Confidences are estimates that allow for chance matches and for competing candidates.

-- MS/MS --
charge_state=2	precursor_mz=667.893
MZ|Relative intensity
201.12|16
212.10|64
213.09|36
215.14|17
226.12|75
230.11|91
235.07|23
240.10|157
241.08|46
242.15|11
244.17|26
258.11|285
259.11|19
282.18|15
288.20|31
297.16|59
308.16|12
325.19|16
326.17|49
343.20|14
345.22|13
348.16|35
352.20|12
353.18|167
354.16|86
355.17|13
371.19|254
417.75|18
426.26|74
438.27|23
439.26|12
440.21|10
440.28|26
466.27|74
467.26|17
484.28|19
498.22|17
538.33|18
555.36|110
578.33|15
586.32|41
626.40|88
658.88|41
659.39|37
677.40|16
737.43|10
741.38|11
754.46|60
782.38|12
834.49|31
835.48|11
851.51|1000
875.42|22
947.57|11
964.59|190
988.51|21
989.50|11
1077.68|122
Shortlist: {"QEILPQAPIAVR": 0.99}
Modifications: none; Monoisotopic mass: 1333.7718 Da; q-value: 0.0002; From protein: Enoyl Coenzyme A hydratase domain containing 2 (Predicted), isoform CRA_a (Echdc2, A6JYU2); Cleavage: one end was not made by the enzyme; Order not shown by the fragments: Q1-E2, P8-I9, A10-R12
Peak labels:
226.12: internal PQ
230.11: a2+
240.10: b2-H2O+
241.08: b2-NH3+
258.11: b2+
282.18: internal API
343.20: a3+
345.22: y3+
353.18: b3-H2O+
354.16: b3-NH3+
371.19: b3+
417.75: y8-NH3++
426.26: y8++
466.27: b4-H2O+
484.28: b4+
538.33: y5-NH3+
555.36: y5+
578.33: internal PQAPIA
626.40: y6+
658.88: prec-H2O++
659.39: prec-NH3++
737.43: y7-NH3+
754.46: y7+
834.49: y8-NH3+
851.51: y8+
947.57: y9-NH3+
964.59: y9+
1077.68: y10+

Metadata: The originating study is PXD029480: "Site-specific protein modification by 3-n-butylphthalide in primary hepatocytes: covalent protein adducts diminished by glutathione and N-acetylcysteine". The biological source of the sample is Rattus norvegicus. Primary rat hepatocyte proteins digested and analysed by LC-MS/MS on a Q Exactive HF-X to identify 3-OH-NBP-modified Cys, Lys and Ser sites. Digestion protease: trypsin. Run on Q Exactive HF-X.